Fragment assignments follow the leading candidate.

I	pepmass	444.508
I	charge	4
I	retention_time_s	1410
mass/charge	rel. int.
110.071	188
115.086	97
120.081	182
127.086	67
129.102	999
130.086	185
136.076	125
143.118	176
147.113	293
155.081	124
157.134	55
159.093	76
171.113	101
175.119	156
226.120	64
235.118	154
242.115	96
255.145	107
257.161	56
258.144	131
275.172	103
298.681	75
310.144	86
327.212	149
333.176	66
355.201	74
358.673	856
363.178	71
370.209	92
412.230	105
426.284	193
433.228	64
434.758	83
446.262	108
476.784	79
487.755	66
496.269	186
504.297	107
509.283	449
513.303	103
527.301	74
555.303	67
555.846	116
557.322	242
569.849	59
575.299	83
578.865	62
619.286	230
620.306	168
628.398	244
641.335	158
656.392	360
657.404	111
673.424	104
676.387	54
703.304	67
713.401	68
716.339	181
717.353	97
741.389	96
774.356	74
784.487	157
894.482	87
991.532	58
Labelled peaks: 147.113: y1+ +K | 275.172: y2+ +Q | 412.230: y3+ +H | 509.283: y4+ +P | 255.145: y4++ | 894.482: y8+ | 991.532: y9+ +P | 496.269: y9++ | 327.212: b3+ +RGL | 426.284: b4+ +V | 557.322: b5+ +M | 656.392: b6+ +V | 784.487: b7+ +K | 513.303: b10++ +PGS | 569.849: b11++ +I | 129.102: y1-H2O+ | 130.086: y1-NH3+ | 257.161: y2-H2O+ | 258.144: y2-NH3+ | 487.755: y9-NH3++ | 504.297: b10-H2O++ | 628.398: a6+ | 242.115: int PGS | 355.201: int PGSI | 363.178: int QPH | 370.209: int KPGS | 110.071: H immonium
ID: RGLVMVKPGSIQPHQK (99%)
Mods: none
Molecular formula: C78H135N25O20S
Bond coverage: 12 of 15
Order not fixed by the main ion series: R1-L3, G9-S10

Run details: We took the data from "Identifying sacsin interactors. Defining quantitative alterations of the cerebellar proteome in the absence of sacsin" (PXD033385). Species listed for the study: Homo sapiens and Mus musculus. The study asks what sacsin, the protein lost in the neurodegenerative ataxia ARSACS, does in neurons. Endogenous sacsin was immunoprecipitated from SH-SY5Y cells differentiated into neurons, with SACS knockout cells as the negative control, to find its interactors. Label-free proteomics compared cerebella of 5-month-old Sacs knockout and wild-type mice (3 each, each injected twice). Recorded for this sample: strain: C57BL/6; material: cerebellum; genotype: wild type; extract: whole tissue lysate (8 M urea); method: Orbitrap Exploris 480. Proteolysis: trypsin. Fragment ions were generated by HCD.